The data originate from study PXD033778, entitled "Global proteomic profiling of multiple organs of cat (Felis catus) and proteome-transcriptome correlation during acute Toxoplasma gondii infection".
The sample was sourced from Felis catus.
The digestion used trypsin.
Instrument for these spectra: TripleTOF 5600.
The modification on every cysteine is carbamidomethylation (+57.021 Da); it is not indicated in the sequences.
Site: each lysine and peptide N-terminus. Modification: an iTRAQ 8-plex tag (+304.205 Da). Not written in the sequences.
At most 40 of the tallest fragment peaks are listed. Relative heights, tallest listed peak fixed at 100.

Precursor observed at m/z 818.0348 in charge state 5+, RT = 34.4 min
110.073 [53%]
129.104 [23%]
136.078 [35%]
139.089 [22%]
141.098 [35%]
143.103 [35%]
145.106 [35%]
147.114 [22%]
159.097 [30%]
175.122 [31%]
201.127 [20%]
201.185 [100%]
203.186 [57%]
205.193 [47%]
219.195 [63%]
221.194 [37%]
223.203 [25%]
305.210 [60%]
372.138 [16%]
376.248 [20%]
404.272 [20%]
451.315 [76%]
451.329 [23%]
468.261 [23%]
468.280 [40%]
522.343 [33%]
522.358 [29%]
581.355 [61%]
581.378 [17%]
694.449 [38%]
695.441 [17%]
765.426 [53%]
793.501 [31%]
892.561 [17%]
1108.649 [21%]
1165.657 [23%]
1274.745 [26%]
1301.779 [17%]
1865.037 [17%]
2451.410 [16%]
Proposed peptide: YLIVVTDGHPLEGYKEPCGGLEDAVNEAK
Conf.: 0.90
Precursor error: -4.2 ppm
Share of listed intensity explained: 39%
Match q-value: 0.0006
Peak identities:
110.073 [53%] = Imm-H
129.104 [23%] = unknown
136.078 [35%] = Imm-Y
139.089 [22%] = unknown
141.098 [35%] = unknown
143.103 [35%] = unknown
145.106 [35%] = unknown
147.114 [22%] = unknown
159.097 [30%] = unknown
175.122 [31%] = unknown
201.127 [20%] = unknown
201.185 [100%] = unknown
203.186 [57%] = unknown
205.193 [47%] = unknown
219.195 [63%] = unknown
221.194 [37%] = unknown
223.203 [25%] = unknown
305.210 [60%] = cleaved tag
372.138 [16%] = unknown
376.248 [20%] = unknown
404.272 [20%] = unknown
451.315 [76%] = y1
451.329 [23%] = unknown
468.261 [23%] = unknown
468.280 [40%] = b1
522.343 [33%] = unknown
522.358 [29%] = y2
581.355 [61%] = b2
581.378 [17%] = unknown
694.449 [38%] = b3
695.441 [17%] = unknown
765.426 [53%] = y4
793.501 [31%] = b4
892.561 [17%] = b5
1108.649 [21%] = b7
1165.657 [23%] = b8
1274.745 [26%] = unknown
1301.779 [17%] = unknown
1865.037 [17%] = unknown
2451.410 [16%] = unknown